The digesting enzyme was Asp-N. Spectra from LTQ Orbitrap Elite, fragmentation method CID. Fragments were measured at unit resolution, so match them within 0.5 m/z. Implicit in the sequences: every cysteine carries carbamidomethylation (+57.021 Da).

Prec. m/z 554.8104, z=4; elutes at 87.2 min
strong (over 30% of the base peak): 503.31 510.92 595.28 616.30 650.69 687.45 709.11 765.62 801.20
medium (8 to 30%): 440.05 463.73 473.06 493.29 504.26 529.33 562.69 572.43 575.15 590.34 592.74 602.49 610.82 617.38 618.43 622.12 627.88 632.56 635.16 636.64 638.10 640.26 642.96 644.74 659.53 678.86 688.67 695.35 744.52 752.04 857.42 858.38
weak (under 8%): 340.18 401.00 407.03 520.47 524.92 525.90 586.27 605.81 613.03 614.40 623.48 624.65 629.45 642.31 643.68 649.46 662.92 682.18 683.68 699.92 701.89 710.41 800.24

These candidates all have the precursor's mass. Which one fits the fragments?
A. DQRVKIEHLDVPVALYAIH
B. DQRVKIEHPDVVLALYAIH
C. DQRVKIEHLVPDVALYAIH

Answer B: DQRVKIEHPDVVLALYAIH. In terms of matched b and y ions, the counts are 12 for A, 18 for B and 12 for C.

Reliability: 0.99
Matched peaks:
- 340.18: y3
- 503.31: y4
- 504.26: y4 iso1
- 510.92: b13+++
- 605.81: y11++
- 616.30: y5
- 617.38: y5 iso1
- 659.53: b11++
- 687.45: y6
- 709.11: b12++
- 765.62: b13++
- 801.20: b14++
- 857.42: b15++